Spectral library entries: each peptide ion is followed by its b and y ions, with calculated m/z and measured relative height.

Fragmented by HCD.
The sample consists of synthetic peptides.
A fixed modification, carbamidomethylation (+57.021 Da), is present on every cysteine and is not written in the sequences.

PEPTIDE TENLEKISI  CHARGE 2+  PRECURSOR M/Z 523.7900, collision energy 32
132.102 35 y1
219.134 55 y2
231.098 100 b2
332.218 6 y3
345.140 36 b3
458.243 11 b8++
460.313 35 y4
587.267 11 b5
589.356 37 y5
702.440 14 y6
816.483 44 y7
828.446 21 b7
915.478 11 b8

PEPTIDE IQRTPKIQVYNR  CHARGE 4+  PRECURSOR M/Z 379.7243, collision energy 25
175.119 8 y1
226.616 6 y3++
242.150 6 b2
250.153 2 b4++
276.150 1 y4++
289.162 53 y2
322.535 4 b8+++
362.727 8 b6++
396.722 2 y6++
398.251 2 b3
419.269 8 b7++
425.582 7 y10+++
452.225 100 y3
468.269 81 y11+++
483.298 27 b8++
499.299 5 b4
509.296 6 y8++
532.832 15 b9++
551.294 19 y4
679.352 6 y5
724.446 5 b6
792.436 3 y6
837.531 2 b7

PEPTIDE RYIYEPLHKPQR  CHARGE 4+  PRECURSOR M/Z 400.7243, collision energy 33
175.119 24 y1
200.619 2 y3++
264.666 3 y4++
292.512 13 y7+++
303.178 4 y2
320.172 35 b2
333.196 73 y5++
389.738 21 y6++
400.230 100 y3
433.256 87 b3
438.264 50 y7++
502.785 1 y8++
528.325 57 y4
584.317 1 y9++
596.319 57 b4
665.384 35 y5
713.385 1 b11++
725.362 11 b5
778.468 8 y6
875.521 4 y7

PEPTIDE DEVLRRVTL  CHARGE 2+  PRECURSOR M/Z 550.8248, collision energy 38
132.102 14 y1
233.150 20 y2
245.077 97 b2
322.714 4 y5++
344.145 19 b3
379.256 4 y6++
385.219 33 b6++
428.790 43 y7++
434.754 6 b7++
457.229 3 b4
485.277 13 b8++
488.319 16 y4
493.311 100 y8++
613.330 4 b5
644.420 3 y5

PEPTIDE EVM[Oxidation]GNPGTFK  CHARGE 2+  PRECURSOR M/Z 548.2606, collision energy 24
147.113 7 y1
229.118 14 b2
294.181 14 y2
376.154 7 b3
395.229 6 y3
434.205 68 y8++
452.250 5 y4
483.739 9 y9++
547.218 2 b5
549.303 100 y5
663.346 7 y6
720.367 53 y7
867.403 25 y8

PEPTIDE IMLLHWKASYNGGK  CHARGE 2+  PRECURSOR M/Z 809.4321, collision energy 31
147.113 22 y1
204.134 10 y2
245.132 88 b2
261.156 30 y3
358.216 73 b3
375.199 20 y4
471.300 9 b4
538.262 11 y5
574.286 84 y10++
608.359 38 b5
625.294 29 y6
630.828 28 y11++
687.370 44 y12++
696.331 54 y7
707.869 4 b12++
736.379 7 b13++
752.890 28 y13++
794.438 30 b6
824.426 68 y8
922.533 8 b7
1010.505 100 y9
1147.564 83 y10
1260.648 21 y11
1357.708 8 b11
1373.732 15 y12
1414.730 4 b12

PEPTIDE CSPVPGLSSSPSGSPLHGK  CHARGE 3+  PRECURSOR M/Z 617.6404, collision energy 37
147.113 3 y1
204.134 21 y2
248.070 38 b2
341.193 42 y3
345.123 19 b3
348.195 8 y7++
440.238 36 y9++
444.191 35 b4
454.277 2 y4
483.754 4 y10++
551.330 42 y5
598.265 43 b6
638.362 9 y6
655.839 2 y14++
695.383 28 y7
704.365 27 y15++
711.349 11 b7
782.416 45 y8
879.468 100 y9
966.500 15 y10
972.445 3 b10
1053.532 16 y11
1140.564 22 y12
1253.648 2 y13
1310.670 2 y14
1407.723 7 y15

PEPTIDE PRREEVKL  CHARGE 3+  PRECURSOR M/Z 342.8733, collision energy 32
132.102 15 y1
205.635 4 b3++
254.161 4 b2
260.197 2 y2
270.156 15 b4++
334.677 100 b5++
384.212 12 b6++
410.262 2 b3
448.259 26 b7++
668.347 2 b5
767.416 2 b6

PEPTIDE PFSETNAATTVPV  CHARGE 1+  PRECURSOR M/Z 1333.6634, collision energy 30
245.128 23 b2
332.160 62 b3
461.203 100 b4
818.368 52 b8
919.416 38 b9

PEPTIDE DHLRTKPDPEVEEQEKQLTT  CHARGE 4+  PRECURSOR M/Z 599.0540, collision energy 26
120.066 94 y1
221.113 41 y2
253.093 6 b2
397.204 9 b10+++
430.226 9 b11+++
473.241 9 b12+++
482.254 68 b8++
516.255 18 b13+++
530.780 9 b9++
595.302 15 b10++
644.836 41 b11++
687.340 47 b17+++
709.357 38 b12++
725.034 100 b18+++
758.717 62 b19+++
773.878 29 b13++
837.908 24 b14++
902.429 32 b15++
963.501 12 b8
966.477 24 b16++

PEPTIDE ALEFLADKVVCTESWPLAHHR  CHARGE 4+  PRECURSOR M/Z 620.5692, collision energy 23
185.128 39 b2
314.171 17 b3
365.709 13 y6++
461.239 9 b4
465.219 13 y11+++
502.265 9 y8++
574.324 9 b5
612.305 17 y15+++
617.310 17 y10++
635.984 52 y16+++
673.679 43 y17+++
674.352 22 b12++
697.325 26 y11++
722.702 74 y18+++
723.366 30 b19+++
730.411 17 y6
746.859 13 y12++
760.388 13 b7
765.716 100 y19+++
987.551 9 b9